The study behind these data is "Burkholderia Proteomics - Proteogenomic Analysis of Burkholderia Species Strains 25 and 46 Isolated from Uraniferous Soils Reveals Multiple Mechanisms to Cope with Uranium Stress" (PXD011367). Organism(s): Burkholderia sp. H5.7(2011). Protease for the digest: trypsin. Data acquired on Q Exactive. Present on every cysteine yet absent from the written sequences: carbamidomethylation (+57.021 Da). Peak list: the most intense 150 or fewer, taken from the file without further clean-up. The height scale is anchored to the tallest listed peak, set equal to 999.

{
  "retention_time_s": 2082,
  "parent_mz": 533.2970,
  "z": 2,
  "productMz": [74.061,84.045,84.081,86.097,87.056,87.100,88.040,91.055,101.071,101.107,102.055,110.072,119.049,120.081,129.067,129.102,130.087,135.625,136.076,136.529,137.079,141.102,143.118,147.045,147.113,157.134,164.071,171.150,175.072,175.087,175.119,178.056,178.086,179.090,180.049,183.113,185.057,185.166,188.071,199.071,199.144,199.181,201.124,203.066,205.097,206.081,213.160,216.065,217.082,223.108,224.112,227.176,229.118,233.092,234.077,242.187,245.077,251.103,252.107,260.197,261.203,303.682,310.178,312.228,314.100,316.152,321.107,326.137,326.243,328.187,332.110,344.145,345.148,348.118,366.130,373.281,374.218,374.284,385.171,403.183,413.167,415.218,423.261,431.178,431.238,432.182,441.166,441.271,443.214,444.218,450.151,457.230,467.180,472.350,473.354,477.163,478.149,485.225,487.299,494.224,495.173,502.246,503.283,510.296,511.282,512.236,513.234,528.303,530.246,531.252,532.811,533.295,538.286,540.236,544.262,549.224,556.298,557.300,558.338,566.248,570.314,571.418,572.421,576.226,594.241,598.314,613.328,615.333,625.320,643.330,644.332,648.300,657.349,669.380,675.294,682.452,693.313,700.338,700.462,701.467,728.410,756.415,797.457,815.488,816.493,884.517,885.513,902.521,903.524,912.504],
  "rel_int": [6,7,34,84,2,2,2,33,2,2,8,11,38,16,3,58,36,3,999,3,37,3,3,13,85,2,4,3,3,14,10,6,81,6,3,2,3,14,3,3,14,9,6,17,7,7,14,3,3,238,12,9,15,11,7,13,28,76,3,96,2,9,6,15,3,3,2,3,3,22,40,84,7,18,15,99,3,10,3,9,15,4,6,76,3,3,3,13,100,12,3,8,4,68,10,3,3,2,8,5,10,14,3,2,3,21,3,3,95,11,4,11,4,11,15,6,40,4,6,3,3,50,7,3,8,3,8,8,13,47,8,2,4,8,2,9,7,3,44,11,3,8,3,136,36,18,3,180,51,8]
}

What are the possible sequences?
YSDEVVILK [almost certain]

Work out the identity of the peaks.
  136.076 imm Y
  223.108 a2
  902.521 y8
  815.488 y7
  443.214 int DEVV
  373.281 y3
  260.197 y2
  147.113 y1
  86.097 imm L/I
  344.145 int DEV
  251.103 b2
  431.178 int SDEV
  472.350 y4
  129.102 y1-18
  903.524 y8+i
  571.418 y5
  700.462 y6
  332.110 int SDE
  137.079 imm Y+i
  816.493 y7+i
  130.087 y1-17
  84.081 imm K-17
  245.077 int DE
  328.187 int EVV
  348.118 b3-18
  884.517 y8-18
  203.066 int SD
  229.118 int EV
  312.228 int VVI
  366.130 b3
  213.160 int VI
  185.166 int VI-28
  199.144 int VV
  441.271 int EVVI
  242.187 y2-18
  224.112 a2+i
  444.218 int DEVV+i
  701.467 y6+i
  233.092 b2-18
  533.295 precursor(2+)
  495.173 b4
  473.354 y4+i
  374.284 y3+i
  682.452 y6-18
  227.176 int IL
  199.181 int IL-28
  594.241 b5
  102.055 imm E
  693.313 b6
  345.148 int DEV+i
  572.421 y5+i
  84.045 imm E-18
  201.124 int EV-28
  310.178 int EVV-18
  467.180 a4
  326.243 int VIL
  477.163 b4-18
  217.082 int DE-28
  432.182 int SDEV+i
  171.150 int VV-28
  885.513 y8-18+i
  566.248 a5
  252.107 b2+i
  175.072 int SD-28
  326.137 int DEV-18
  185.057 int SD-18
  314.100 int SDE-18
  576.226 b5-18
  675.294 b6-18
  87.100 imm L/I+i
  261.203 y2+i
  101.107 imm K
  88.040 imm D

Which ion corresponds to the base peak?
The peak at m/z 136.076 is assigned to imm Y, which represents the immonium ion of tyrosine.